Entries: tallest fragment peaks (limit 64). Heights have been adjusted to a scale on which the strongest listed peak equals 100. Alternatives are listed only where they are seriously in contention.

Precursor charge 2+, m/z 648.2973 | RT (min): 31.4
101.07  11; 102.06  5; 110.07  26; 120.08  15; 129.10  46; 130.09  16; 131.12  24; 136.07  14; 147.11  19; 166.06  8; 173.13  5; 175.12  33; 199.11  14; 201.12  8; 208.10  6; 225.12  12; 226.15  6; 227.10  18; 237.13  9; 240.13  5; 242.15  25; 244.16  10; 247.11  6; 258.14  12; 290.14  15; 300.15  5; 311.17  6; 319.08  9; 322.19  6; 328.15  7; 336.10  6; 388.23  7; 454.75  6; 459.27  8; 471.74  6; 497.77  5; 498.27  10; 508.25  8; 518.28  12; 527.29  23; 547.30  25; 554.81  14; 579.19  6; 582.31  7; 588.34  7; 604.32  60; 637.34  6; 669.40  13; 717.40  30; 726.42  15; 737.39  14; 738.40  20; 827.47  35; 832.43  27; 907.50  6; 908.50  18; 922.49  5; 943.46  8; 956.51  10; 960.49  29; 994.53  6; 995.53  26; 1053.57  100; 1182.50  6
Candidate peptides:
#1 LC[Cysteinyl]QDLGPGAFR - 90%
PTMs: cysteinylation on C2
Elemental formula: C54H86N16O17S2
Error: +0.2 ppm
Share of listed intensity explained: 27%
Bond coverage: 8 of 10
Organism: Homo sapiens
Precursor neutral mass: 1294.580 Da
Order taken from the database: P7-A9
Annotation: 101.07 = imm Q, 120.08 = imm F, 175.12 = y1, 322.19 = y2, 336.10 = b2, 471.74 = y9-18^2+, 547.30 = y5, 579.19 = b4, 604.32 = y6, 717.40 = y7, 832.43 = y8, 943.46 = y9-17, 960.49 = y9, 1182.50 = y10

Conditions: Species listed for the study: Homo sapiens and Mycobacterium tuberculosis H37Rv. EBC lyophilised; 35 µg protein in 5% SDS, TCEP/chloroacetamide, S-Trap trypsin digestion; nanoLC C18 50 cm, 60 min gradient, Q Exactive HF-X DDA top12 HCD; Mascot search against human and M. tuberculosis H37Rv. Sample conditions: material: exhaled breath condensate; extract: total protein, trypsin digest. Enzyme: trypsin. Spectra from Q Exactive HF-X.